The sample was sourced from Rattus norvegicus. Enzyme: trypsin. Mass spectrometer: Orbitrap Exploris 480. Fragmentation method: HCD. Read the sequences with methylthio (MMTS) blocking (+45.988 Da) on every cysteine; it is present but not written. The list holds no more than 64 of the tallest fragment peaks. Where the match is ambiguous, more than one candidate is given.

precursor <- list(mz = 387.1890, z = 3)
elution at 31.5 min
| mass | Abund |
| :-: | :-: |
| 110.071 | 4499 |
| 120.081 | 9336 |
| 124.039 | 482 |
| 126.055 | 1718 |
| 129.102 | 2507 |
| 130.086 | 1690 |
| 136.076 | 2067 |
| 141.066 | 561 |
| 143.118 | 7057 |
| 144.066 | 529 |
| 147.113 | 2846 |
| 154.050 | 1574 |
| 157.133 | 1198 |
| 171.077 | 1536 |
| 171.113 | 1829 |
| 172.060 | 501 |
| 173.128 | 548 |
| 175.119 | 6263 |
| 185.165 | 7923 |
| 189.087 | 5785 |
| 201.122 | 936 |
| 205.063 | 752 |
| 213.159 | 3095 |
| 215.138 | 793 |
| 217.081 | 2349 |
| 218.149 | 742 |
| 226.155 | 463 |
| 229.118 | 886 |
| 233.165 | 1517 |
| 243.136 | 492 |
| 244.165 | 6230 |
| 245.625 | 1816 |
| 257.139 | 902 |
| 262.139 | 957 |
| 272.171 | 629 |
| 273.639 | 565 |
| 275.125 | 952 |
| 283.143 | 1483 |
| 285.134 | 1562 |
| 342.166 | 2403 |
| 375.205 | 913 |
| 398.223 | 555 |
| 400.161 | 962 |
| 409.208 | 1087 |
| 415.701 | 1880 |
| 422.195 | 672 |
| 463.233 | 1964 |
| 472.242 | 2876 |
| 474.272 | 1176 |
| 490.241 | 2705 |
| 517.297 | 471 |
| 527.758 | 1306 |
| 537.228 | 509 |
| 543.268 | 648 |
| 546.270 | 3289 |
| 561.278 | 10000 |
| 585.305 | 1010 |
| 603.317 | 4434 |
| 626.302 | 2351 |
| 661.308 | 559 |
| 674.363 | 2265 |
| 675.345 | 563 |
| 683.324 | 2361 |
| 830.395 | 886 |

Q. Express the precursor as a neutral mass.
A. Computed: 1158.545 Da. Method: (m/z − 1.00728) × 3.

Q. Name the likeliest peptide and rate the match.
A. SELFHHFDK - 99%

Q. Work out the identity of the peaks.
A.
ion	m/z
imm F	120.081
a2	189.087
imm H	110.071
y4	546.270
y7++	472.242
y1	147.113
y1-H2O	129.102
y5++	342.166
y5	683.324
b2	217.081
y7-H2O++	463.233
y6++	415.701
y1-NH3	130.086
y8-H2O++	527.758
y3	409.208
internal-HFD	400.161
y2	262.139
y6	830.395
internal-FHH	422.195
y4++	273.639